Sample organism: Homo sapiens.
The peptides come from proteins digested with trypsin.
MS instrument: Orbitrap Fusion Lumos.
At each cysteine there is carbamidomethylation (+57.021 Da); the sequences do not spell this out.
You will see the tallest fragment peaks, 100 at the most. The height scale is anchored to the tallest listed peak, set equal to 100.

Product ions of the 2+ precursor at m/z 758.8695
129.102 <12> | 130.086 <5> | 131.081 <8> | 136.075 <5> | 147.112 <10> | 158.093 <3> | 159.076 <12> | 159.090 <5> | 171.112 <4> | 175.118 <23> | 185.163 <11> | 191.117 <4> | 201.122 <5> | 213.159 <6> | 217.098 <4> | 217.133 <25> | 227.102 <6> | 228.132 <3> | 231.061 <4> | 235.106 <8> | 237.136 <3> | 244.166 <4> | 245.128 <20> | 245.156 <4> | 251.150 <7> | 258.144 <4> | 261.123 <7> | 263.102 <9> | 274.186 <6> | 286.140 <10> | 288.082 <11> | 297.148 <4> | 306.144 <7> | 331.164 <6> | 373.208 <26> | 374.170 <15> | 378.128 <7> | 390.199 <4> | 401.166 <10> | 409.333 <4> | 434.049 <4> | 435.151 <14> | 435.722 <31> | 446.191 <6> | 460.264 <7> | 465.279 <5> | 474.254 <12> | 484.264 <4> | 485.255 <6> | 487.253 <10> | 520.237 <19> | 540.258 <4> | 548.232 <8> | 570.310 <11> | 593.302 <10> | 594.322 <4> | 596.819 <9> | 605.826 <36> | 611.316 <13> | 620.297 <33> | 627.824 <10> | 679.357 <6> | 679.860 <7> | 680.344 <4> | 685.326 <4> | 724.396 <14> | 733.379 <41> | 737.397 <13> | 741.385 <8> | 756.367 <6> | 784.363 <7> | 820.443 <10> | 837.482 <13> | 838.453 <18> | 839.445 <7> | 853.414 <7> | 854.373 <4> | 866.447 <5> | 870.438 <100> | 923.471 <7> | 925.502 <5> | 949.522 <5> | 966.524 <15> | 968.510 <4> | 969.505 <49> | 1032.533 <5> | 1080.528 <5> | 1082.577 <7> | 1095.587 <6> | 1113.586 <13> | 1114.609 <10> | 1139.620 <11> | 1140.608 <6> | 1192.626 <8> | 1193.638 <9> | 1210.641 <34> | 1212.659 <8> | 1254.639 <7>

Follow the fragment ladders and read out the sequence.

Precursor record: m/z 758.8695 | charge 2+ | neutral mass 1515.724 Da.

The y series goes from the C-terminus, and its starting value is water plus a proton (19.018):
y1 175.118: +156.100 = R
y2 274.186: +99.068 = V
y3 460.264: +186.078 = W
y4 620.297: +160.033 = C(+57.02)
y5 733.379: +113.082 = L/I
y6 870.438: +137.059 = H
y7 969.505: +99.067 = V
y8 1082.577: +113.072 = L/I
y10 1254.639: +172.062 = a gap that could be D + G
Whole peptide (MH+) minus the last y ion: 262.09 = a gap that could be D + F, or M + M

b ions in order from the N-terminus, measured from a proton (1.007):
b2 263.102: +262.095 = a gap that could be D + F, or M + M
b3 378.128: +115.026 = D
b4 435.151: +57.023 = G
b5 548.232: +113.081 = L/I
b7 784.363: +236.131 = a gap that could be H + V

So far the sequence reads [262.095]DGLVHLCWVR, with masses in place of the unread parts. Mass does not tell L from I, so L stands for either.

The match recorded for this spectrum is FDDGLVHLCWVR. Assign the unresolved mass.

- FD: calculated 262.095, observed 262.095
Total: 1515.729 Da calculated, 1515.724 Da from the precursor.

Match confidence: near certain
Fragment ions:
* 870.438 = y6+
* 969.505 = y7+
* 733.379 = y5+
* 620.297 = y4+
* 435.722 = y6++
* 175.118 = y1+
* 520.237 = b9-H2O++
* 435.151 = b4+
* 570.310 = y9++
* 1139.620 = y9+
* 185.163 = LV-CO internal
* 288.082 = DDG internal
* 401.166 = DDGL internal
* 627.824 = y10++
* 286.140 = DGL internal
* 263.102 = b2+
* 235.106 = a2+
* 548.232 = b5+
* 784.363 = b7+
* 853.414 = y6-NH3+
* 251.150 = HL internal
* 1254.639 = y10+
* 1082.577 = y8+
* 460.264 = y3+
* 378.128 = b3+
* 756.367 = a7+
* 485.255 = y7++
* 213.159 = LV internal
* 274.186 = y2+
* 159.090 = Imm-W
* 685.326 = y11++
* 231.061 = DD internal
* 171.112 = GL internal
* 237.136 = VH internal
* 158.093 = y1-NH3+